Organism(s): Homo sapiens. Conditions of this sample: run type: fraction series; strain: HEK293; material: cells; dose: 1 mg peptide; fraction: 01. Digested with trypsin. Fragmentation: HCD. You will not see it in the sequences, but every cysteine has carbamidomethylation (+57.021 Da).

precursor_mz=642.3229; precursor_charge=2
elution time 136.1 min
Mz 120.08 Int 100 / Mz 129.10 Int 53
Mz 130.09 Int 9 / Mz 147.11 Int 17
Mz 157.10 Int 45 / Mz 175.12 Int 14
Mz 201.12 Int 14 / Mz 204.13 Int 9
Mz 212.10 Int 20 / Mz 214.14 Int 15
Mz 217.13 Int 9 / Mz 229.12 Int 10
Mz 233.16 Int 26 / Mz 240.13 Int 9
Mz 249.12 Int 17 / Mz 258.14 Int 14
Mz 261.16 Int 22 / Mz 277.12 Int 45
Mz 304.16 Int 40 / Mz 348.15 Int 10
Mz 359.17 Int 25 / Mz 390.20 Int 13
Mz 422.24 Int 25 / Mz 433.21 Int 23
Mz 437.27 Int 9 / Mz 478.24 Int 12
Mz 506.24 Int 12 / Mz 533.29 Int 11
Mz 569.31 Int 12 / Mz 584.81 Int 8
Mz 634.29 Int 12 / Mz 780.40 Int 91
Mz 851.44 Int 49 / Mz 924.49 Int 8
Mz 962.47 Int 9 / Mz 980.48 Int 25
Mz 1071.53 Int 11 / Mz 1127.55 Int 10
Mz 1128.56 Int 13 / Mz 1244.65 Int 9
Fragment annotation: y1 +K = 147.11; y3 +FQ = 422.24; y6 +PNF = 780.40; y7 +A = 851.44; y8 +E = 980.48; y9 +F = 1127.55; b1 +[+43.0058]-L = 157.10; b2 +F = 304.16; b3 +E = 433.21; y1-17 = 130.09; y2-17 = 258.14; y8-18 = 962.47; a1 = 129.10; internal PN = 212.10; internal FE-28 = 249.12; internal FE = 277.12; internal FEA = 348.15; internal PNF = 359.17; internal PNFFQ = 634.29; imm F = 120.08; y9+i = 1128.56
Call: [+43.0058]-LFEAPNFFQK
Match confidence: very strong
Could also be: none
Monoisotopic mass: 1282.6346 Da
Mass error: -2.6 ppm
Cleavages seen: 6 of 9
Protein match: Poly(A) polymerase alpha (PAPOLA, P51003)
Precursor neutral mass: 1282.631 Da
Stretches of unproven order: P5-F7, F8-Q9